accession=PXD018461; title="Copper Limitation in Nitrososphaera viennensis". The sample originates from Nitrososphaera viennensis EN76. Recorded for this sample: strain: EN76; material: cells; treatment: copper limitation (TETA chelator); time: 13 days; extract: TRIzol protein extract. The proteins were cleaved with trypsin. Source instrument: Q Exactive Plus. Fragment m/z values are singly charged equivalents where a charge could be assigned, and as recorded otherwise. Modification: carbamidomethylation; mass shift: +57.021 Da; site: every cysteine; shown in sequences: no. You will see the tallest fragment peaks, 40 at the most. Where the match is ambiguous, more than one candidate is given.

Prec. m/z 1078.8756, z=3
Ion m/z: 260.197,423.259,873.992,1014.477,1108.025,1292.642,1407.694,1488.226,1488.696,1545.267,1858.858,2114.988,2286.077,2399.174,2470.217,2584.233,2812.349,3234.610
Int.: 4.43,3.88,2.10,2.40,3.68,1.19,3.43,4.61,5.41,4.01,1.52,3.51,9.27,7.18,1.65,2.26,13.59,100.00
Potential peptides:
1. TLDDALRNDESEEVRDSAVVALANLDYIK, very likely, 90%
Mods: none | Molecular formula: C137H224N38O52 | Precursor error: -0.1 ppm | Intensity explained: 91% | Protein match: Putative HEAT repeat-containing PBS lyase (NVIE_015500, A0A060HGS4) | Taxon: Nitrososphaera viennensis | Neutral mass: 3233.605 Da
Peak annotations: y2 at 260.197; y3 at 423.259; y16++ at 873.992; b9 at 1014.477; b20++ at 1108.025; b24++ at 1292.642; b27++ at 1488.226; b16 at 1858.858; b21 at 2286.077; b22 at 2399.174; b23 at 2470.217; b24 at 2584.233; b26 at 2812.349; prec at 3234.610